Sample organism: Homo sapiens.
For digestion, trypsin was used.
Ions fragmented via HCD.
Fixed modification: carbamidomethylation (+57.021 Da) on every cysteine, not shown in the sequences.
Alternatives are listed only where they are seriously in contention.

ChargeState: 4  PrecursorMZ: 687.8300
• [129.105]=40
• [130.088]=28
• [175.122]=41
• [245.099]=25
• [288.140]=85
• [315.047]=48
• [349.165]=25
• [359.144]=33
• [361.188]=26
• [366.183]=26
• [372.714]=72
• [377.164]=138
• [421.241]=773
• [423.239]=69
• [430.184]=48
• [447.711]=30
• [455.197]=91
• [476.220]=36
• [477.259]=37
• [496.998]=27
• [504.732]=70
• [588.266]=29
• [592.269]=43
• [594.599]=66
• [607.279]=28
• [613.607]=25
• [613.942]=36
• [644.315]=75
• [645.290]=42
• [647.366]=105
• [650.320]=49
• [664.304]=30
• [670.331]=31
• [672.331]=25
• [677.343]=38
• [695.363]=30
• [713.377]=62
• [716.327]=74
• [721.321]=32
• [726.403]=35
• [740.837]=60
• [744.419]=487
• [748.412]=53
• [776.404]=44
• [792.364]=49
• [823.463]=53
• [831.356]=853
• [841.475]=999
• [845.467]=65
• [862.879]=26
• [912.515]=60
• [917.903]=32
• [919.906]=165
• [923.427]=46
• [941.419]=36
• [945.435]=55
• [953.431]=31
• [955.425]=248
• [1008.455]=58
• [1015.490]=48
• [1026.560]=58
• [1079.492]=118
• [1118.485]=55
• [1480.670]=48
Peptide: QQHPGGGADPWPHGAPMGGAPPGLGSWK with an M+1 precursor
Estimated confidence: tentative, 55%
Measured neutral mass: 2747.291 Da (M+1 peak)
What each peak is:
• [129.105]=40 <?>
• [130.088]=28 <y1-NH3>
• [175.122]=41 <?>
• [245.099]=25 <?>
• [288.140]=85 <?>
• [315.047]=48 <?>
• [349.165]=25 <?>
• [359.144]=33 <?>
• [361.188]=26 <?>
• [366.183]=26 <a3>
• [372.714]=72 <?>
• [377.164]=138 <b3-NH3>
• [421.241]=773 <?>
• [423.239]=69 <?>
• [430.184]=48 <?>
• [447.711]=30 <?>
• [455.197]=91 <?>
• [476.220]=36 <?>
• [477.259]=37 <?>
• [496.998]=27 <?>
• [504.732]=70 <?>
• [588.266]=29 <?>
• [592.269]=43 <?>
• [594.599]=66 <?>
• [607.279]=28 <?>
• [613.607]=25 <?>
• [613.942]=36 <?>
• [644.315]=75 <?>
• [645.290]=42 <?>
• [647.366]=105 <?>
• [650.320]=49 <?>
• [664.304]=30 <?>
• [670.331]=31 <?>
• [672.331]=25 <y20+++>
• [677.343]=38 <?>
• [695.363]=30 <?>
• [713.377]=62 <?>
• [716.327]=74 <?>
• [721.321]=32 <?>
• [726.403]=35 <y7-H2O>
• [740.837]=60 <?>
• [744.419]=487 <?>
• [748.412]=53 <?>
• [776.404]=44 <?>
• [792.364]=49 <?>
• [823.463]=53 <?>
• [831.356]=853 <?>
• [841.475]=999 <?>
• [845.467]=65 <?>
• [862.879]=26 <?>
• [912.515]=60 <?>
• [917.903]=32 <?>
• [919.906]=165 <?>
• [923.427]=46 <?>
• [941.419]=36 <?>
• [945.435]=55 <b10>
• [953.431]=31 <?>
• [955.425]=248 <?>
• [1008.455]=58 <?>
• [1015.490]=48 <?>
• [1026.560]=58 <?>
• [1079.492]=118 <b23++>
• [1118.485]=55 <?>
• [1480.670]=48 <?>